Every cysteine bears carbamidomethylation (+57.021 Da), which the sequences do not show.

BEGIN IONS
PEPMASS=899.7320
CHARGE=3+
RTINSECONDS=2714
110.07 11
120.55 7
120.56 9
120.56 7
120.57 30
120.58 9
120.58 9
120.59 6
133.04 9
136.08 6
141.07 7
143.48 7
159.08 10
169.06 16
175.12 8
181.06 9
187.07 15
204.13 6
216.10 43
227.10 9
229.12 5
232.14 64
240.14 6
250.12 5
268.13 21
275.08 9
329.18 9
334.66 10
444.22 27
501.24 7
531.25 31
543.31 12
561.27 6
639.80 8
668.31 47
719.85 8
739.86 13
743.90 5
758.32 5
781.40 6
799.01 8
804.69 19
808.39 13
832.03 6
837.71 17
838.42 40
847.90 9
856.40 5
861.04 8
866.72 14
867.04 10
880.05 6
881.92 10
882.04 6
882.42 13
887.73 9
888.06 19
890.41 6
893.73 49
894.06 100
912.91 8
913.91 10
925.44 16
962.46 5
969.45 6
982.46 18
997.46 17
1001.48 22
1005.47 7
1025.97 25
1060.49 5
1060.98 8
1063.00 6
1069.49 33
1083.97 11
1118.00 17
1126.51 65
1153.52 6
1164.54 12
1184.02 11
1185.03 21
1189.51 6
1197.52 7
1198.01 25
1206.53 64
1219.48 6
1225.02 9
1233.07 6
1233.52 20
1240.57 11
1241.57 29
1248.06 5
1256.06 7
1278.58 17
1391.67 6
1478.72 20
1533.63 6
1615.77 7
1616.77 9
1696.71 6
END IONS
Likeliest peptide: [Acetyl]-GSVCNSSNSFHSLNYYGIHSPDGR 0.75
Peak annotations:
y1 175.12
y2 232.14
y4 444.22
y5 531.25
y6 668.31
y6^2 334.66
y7 781.40
y8 838.42
y9 1001.48
y9^2 501.24
y10 1164.54
y11 1278.58
y11^2 639.80
y12 1391.67
y13 1478.72
y13^2 739.86
y14 1615.77
y14^2 808.39
y15^2 881.92
y16^2 925.44
y17^2 982.46
y18^2 1025.97
y19^2 1069.49
y20^2 1126.51
y21^2 1206.53
y21^3 804.69
y22^2 1256.06
y22^3 837.71
y23^3 866.72
b2 187.07
b11 1219.48
b14 1533.63
b15 1696.71
b19^2 1083.97
b22^2 1233.52
y19-H2O^2 1060.49
y19-NH3^2 1060.98
y20-NH3^2 1118.00
y21-H2O^2 1197.52
y21-NH3^2 1198.01
b2-H2O 169.06
b3-H2O 268.13
b14-H2O^2 758.32
b22-NH3^2 1225.02
a2 159.08
prec-H2O^3 893.73
prec-NH3^3 894.06
int CN 275.08
imm. H 110.07
imm. C(cam) 133.04
imm. Y 136.08
y15^2 isotope 882.42
y14 isotope 1616.77

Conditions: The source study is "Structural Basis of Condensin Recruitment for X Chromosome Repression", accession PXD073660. Sampled organism(s): Caenorhabditis elegans. Experimental condition: treatment: BS3 cross-linking; dose: 0.5 mM BS3; extract: in-gel trypsin digest of cross-linked bands. The protease used was trypsin. The measurements were made on Orbitrap Ascend.